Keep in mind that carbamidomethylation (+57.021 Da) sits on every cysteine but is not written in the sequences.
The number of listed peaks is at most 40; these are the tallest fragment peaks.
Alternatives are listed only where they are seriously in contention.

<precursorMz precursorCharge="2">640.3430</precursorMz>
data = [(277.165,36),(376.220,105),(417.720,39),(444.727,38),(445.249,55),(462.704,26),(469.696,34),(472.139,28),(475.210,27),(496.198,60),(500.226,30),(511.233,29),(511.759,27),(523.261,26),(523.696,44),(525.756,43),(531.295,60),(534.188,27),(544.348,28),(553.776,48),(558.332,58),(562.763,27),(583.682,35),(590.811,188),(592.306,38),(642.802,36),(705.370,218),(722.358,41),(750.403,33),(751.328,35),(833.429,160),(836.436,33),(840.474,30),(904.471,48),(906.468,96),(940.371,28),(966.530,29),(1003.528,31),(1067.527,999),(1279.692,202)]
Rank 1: VIYAQM[+15.9949]IQAAR
Assignment confidence: 99%
Formula: C56H94N16O16S
Monoisotopic mass: 1278.6754 Da
Error: -3.1 ppm
Intensity explained: 61%
Backbone bonds with an ion: 7 of 10
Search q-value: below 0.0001
Observed mass: 1278.671 Da
Specificity: one end was not made by the enzyme
Stretches of unproven order: Q8-R11
Identified fragments: 445.249 y4+ | 558.332 y5+ | 705.370 y6+ | 833.429 y7+ | 904.471 y8+ | 1067.527 y9+ | 590.811 y10++ | 376.220 b3+ | 722.358 b6+ | 1003.528 y9-CH4SO+ | 525.756 y9-NH3++

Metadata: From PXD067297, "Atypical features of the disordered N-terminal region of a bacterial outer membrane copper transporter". Organism: Caulobacter vibrioides NA1000. Recorded for this sample: strain: NA1000; medium: PYE. Digestion protease: trypsin. Instrument used: timsTOF Pro.